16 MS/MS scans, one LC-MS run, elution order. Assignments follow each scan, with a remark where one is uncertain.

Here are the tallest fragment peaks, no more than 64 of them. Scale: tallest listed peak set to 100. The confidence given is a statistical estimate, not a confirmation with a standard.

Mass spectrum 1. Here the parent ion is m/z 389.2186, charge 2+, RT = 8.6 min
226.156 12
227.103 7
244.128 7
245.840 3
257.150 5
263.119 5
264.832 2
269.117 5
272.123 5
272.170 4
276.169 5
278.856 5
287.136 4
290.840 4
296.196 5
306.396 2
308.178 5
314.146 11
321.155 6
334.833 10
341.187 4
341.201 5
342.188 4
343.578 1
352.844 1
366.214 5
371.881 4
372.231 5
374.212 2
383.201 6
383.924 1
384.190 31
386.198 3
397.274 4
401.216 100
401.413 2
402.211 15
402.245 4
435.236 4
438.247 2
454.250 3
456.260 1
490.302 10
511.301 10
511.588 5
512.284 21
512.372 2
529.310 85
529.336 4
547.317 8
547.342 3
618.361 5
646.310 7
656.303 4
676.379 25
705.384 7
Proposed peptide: no peptide assigned
Observed mass: 776.423 Da

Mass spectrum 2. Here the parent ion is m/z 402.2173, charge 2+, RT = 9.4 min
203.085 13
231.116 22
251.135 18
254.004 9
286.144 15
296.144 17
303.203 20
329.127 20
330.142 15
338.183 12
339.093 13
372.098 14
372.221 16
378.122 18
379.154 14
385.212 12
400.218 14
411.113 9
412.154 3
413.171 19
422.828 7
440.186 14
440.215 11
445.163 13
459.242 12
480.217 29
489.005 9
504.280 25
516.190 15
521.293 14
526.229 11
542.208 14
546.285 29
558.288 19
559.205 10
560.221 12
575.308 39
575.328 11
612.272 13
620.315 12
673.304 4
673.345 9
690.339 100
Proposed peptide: not identified
Observed mass: 802.420 Da

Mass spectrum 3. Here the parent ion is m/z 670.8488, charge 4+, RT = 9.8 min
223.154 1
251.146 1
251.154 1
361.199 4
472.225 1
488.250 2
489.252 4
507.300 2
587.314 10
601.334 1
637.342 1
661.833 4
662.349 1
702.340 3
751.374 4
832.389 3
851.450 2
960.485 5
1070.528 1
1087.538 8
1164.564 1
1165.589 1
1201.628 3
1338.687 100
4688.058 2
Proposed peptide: not identified
Observed mass: 2679.366 Da
Part of the spectrum fits: HIQKEDVPSER, 2+, precursor 669.34. Ions: 488.250 [y4], 587.314 [y5], 702.340 [y6], 751.374 [b6], 1087.538 [y9]

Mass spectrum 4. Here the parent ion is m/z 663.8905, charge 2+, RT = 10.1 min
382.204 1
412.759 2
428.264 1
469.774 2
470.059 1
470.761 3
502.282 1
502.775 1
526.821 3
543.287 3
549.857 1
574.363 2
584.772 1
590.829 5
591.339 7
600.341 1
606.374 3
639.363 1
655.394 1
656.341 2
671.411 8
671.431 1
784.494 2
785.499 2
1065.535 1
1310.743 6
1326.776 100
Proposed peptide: GQTVTGPAIIIEK
Probability: 0.55
Also possible: something unlisted, 0.45
Observed mass: 1325.766 Da
Assigned peaks: nothing assigned

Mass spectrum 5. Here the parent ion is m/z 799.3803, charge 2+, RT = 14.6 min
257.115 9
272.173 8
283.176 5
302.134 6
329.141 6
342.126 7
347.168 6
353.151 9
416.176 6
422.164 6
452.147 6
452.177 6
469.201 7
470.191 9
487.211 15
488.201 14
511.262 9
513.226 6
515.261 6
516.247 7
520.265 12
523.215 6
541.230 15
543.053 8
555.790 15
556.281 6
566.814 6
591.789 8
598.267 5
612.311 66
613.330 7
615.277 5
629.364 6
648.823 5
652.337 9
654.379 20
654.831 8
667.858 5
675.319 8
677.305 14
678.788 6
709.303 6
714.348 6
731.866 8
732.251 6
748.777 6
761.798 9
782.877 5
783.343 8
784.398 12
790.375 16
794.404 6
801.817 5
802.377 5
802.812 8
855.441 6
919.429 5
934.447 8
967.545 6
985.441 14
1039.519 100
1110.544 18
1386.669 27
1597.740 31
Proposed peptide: no reliable match
Observed mass: 1596.746 Da
Part of the spectrum fits: ETANAAPSAATPPADGR, 2+, precursor 798.88. Ions: 302.134 [b3], 347.168 [y3], 416.176 [b4], 487.211 [b5], 612.311 [y6], 784.398 [y8], 1039.519 [y11]

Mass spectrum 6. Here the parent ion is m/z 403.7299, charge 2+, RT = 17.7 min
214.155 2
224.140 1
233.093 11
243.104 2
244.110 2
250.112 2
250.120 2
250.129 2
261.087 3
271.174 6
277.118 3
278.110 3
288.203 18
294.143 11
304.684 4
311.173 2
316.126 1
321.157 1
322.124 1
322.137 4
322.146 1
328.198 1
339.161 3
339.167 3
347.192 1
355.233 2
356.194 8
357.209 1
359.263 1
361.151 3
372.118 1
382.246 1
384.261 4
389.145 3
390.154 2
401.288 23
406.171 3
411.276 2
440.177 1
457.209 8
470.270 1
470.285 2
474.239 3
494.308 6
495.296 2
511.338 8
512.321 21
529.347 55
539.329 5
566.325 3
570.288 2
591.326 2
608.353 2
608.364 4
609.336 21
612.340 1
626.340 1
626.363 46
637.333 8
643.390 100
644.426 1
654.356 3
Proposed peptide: no confident match
Observed mass: 805.445 Da

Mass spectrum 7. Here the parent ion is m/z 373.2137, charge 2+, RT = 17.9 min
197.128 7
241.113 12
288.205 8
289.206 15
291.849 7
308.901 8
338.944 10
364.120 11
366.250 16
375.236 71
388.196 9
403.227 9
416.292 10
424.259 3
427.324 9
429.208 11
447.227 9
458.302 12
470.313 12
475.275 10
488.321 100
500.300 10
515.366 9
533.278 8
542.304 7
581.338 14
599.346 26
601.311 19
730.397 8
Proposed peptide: no peptide assigned
Observed mass: 744.413 Da

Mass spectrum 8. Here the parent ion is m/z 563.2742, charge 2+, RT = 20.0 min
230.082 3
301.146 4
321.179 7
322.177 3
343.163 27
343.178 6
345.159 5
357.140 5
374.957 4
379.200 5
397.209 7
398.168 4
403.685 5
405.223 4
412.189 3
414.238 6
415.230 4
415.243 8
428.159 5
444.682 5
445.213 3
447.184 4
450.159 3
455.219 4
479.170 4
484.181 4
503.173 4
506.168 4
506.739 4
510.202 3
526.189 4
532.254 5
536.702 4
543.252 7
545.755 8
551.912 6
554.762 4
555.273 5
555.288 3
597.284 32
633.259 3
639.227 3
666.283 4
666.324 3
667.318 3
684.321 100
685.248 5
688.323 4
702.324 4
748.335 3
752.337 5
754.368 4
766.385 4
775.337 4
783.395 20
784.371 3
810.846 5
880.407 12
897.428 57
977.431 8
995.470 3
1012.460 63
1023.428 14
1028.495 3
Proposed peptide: not identified
Observed mass: 1124.534 Da

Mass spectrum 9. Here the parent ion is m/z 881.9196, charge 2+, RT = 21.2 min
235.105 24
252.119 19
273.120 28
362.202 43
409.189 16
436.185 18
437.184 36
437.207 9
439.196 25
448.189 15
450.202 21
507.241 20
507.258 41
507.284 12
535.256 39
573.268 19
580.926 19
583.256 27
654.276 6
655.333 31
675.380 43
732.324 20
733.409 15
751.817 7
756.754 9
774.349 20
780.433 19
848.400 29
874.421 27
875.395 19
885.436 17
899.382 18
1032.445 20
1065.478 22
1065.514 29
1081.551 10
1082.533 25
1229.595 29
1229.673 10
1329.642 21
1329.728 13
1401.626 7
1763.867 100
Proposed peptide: not identified
Observed mass: 1761.825 Da

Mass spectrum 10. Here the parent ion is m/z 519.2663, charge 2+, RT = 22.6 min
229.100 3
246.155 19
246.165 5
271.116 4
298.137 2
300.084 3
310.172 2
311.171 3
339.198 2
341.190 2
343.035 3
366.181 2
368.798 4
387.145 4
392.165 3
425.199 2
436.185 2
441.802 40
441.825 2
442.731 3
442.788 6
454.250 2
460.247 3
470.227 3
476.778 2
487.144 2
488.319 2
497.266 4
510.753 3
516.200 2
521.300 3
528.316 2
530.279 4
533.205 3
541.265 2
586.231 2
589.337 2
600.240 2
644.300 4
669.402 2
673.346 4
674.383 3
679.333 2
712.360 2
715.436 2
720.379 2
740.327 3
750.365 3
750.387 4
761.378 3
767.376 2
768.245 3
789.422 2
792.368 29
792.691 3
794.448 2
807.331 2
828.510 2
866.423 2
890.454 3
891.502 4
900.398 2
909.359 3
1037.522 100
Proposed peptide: MRELFDAR
Probability: 0.45
Also possible: something unlisted, 0.55
Observed mass: 1036.518 Da
Assigned peaks: 246.155 [y2], 311.171 [y5^2], 510.753 [precursor-17^2], 530.279 [b4], 750.387 [y6], 792.368 [b6], 1037.522 [precursor]

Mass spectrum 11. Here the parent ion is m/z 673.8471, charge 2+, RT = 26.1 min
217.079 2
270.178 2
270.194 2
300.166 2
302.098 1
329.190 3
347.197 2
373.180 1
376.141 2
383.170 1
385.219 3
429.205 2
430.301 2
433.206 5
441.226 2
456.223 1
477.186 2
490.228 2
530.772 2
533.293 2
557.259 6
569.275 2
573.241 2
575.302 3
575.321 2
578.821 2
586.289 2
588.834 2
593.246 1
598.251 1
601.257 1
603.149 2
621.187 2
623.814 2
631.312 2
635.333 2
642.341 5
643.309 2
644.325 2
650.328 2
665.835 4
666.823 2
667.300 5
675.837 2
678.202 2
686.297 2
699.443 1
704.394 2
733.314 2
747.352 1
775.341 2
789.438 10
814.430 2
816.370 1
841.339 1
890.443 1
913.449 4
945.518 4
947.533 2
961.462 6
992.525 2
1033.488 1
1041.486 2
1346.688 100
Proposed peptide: none found
Observed mass: 1345.680 Da

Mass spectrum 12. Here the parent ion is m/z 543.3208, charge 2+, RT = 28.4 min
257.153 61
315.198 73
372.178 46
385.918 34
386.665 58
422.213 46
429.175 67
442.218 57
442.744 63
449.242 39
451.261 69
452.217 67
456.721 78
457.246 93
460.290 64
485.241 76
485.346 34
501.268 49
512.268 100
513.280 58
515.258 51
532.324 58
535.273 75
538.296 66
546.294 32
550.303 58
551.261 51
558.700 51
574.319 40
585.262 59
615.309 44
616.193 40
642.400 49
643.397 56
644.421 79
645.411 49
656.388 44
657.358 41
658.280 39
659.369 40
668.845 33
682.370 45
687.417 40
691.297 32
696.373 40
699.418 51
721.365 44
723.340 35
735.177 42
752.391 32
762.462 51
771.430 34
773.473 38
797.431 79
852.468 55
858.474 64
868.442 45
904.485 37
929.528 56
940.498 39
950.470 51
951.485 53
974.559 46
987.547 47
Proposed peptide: LAEQIAATIR
Probability: 0.35
Also possible: something unlisted, 0.65
Observed mass: 1084.627 Da
Assigned peaks: 442.744 [y8-17^2], 451.261 [y8^2], 460.290 [y4], 538.296 [b5-17], 644.421 [y6]

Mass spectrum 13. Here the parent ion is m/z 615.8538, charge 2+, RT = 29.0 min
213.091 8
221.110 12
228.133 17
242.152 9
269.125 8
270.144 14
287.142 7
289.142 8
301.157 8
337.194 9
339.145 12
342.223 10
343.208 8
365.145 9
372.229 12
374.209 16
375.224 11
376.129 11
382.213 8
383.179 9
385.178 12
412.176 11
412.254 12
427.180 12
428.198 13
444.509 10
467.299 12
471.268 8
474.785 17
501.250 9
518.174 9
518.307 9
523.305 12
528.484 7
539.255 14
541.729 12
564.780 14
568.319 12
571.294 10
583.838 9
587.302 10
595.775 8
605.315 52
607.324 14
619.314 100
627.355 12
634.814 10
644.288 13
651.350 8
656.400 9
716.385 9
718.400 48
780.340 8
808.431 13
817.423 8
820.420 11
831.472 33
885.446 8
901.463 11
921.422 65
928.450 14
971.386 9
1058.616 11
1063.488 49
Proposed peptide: not identified
Observed mass: 1229.693 Da

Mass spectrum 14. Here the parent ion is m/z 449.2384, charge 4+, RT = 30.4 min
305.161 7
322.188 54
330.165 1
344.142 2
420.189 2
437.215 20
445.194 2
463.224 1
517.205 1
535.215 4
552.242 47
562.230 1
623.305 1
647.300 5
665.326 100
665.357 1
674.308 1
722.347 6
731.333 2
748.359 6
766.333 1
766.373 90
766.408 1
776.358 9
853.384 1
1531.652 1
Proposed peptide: unassigned
Observed mass: 1792.924 Da

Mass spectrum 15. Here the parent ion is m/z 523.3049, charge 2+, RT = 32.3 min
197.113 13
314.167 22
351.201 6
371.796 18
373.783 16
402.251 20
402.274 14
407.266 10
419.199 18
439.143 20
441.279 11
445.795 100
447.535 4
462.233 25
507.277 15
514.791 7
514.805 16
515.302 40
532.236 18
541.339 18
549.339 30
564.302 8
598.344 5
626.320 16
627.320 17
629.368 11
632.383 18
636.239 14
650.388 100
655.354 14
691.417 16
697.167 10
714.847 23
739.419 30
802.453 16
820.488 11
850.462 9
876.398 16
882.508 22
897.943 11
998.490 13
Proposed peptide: no reliable match
Observed mass: 1044.595 Da

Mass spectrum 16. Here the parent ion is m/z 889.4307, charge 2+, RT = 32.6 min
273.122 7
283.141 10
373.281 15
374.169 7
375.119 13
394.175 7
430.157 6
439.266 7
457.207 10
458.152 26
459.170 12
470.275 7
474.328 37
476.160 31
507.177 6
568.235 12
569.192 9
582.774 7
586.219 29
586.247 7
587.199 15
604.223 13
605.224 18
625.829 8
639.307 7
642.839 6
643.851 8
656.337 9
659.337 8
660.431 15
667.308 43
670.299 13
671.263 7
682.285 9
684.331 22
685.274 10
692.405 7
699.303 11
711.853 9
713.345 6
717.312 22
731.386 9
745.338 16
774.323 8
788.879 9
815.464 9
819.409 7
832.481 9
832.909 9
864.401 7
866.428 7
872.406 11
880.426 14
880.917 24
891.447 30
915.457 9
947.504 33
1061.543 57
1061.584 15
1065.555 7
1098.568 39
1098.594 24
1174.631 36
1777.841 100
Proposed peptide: none found
Observed mass: 1776.847 Da

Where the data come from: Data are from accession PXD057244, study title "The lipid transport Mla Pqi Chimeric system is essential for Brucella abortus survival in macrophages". The sample is from Brucella abortus. Sample conditions: material: cell lysate; extract: Strep-tag affinity pull-down of MpcA (MagStrep XT beads). The proteins were cleaved with trypsin. Acquired on timsTOF Pro.